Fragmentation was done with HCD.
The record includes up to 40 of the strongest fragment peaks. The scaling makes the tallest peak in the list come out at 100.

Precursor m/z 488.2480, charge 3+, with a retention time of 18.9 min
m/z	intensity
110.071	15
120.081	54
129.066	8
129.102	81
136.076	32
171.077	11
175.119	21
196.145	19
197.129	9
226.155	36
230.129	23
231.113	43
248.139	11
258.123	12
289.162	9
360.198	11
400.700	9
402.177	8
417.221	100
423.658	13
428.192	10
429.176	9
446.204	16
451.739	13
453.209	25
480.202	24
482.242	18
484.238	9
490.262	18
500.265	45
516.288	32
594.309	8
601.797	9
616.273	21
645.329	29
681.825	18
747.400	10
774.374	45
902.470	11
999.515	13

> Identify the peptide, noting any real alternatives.
QFSTPKEEVGANR
Assignment confidence: 99%
Other candidates: none found

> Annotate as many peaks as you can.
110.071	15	?
120.081	54	immonium F
129.066	8	GA internal
129.102	81	?
136.076	32	?
171.077	11	?
175.119	21	y1
196.145	19	?
197.129	9	?
226.155	36	PK internal
230.129	23	?
231.113	43	?
248.139	11	a2
258.123	12	b2-H2O
289.162	9	y2
360.198	11	y3
400.700	9	b7-H2O++
402.177	8	?
417.221	100	y4
423.658	13	?
428.192	10	?
429.176	9	?
446.204	16	b4-H2O
451.739	13	y8++
453.209	25	?
480.202	24	?
482.242	18	parent-H2O+++
484.238	9	PKEE internal
490.262	18	?
500.265	45	y9++
516.288	32	y5
594.309	8	y11++
601.797	9	?
616.273	21	?
645.329	29	y6
681.825	18	?
747.400	10	?
774.374	45	y7
902.470	11	y8
999.515	13	y9

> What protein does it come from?
Cadherin-related family member 2 (CDHR2, Q9BYE9), residues 1052 to 1064.

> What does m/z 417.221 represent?
The ion y4 accounts for m/z 417.221: the last 4 residues (GANR), charge 1+.

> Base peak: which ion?
The peak at m/z 417.221 is y4: the last 4 residues (GANR), charge 1+.

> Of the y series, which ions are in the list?
y1, y2, y3, y4, y5, y6, y7, y8, y9 and y11.